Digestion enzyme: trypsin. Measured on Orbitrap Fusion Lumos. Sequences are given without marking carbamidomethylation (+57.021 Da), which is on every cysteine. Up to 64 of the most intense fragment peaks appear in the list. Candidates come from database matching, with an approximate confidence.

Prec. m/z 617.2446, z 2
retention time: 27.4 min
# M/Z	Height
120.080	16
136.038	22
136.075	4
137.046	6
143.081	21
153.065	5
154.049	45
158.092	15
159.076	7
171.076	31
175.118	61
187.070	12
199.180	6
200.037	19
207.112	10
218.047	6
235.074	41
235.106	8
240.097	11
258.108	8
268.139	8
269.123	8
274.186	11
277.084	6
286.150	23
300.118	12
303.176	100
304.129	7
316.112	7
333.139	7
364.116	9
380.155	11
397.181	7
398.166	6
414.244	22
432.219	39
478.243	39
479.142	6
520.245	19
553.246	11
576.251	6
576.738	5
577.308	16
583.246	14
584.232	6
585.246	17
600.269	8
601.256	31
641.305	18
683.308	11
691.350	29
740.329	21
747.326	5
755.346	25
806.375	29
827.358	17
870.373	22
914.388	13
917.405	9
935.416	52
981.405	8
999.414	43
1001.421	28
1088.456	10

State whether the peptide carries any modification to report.
Yes, this peptide carries oxidation on M2 and oxidation on M8.

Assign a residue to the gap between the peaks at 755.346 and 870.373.
The gap is 115.027, which matches aspartate (D), residue mass 115.027.

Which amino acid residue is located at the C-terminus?
Arginine [R].

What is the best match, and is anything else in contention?
SM[+15.9949]EDNYGM[+15.9949]VR [99%]

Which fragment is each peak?
175.12 y1, 274.19 y2, 478.24 y4, 641.31 y5, 755.35 y6, 870.37 y7, 999.41 y8, 235.07 b2, 364.12 b3, 479.14 b4, 158.09 y1-NH3, 414.24 y4-CH4SO, 577.31 y5-CH4SO, 691.35 y6-CH4SO, 806.38 y7-CH4SO, 935.42 y8-CH4SO, 981.41 y8-H2O, 171.08 b2-CH4SO, 300.12 b3-CH4SO, 585.25 precursor-CH4SO++, 304.13 GM[+15.9949]V internal, 136.08 imm(Y)

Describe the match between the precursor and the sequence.
Referenced to the computed m/z of 617.2474, the error is -4.5 ppm.

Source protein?
HEAT repeat protein (HNP85_000740, A0A8T4H090), residues 438 to 447 (shared; other genes: 13).

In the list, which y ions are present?
y1, y2, y4, y5, y6, y7 and y8.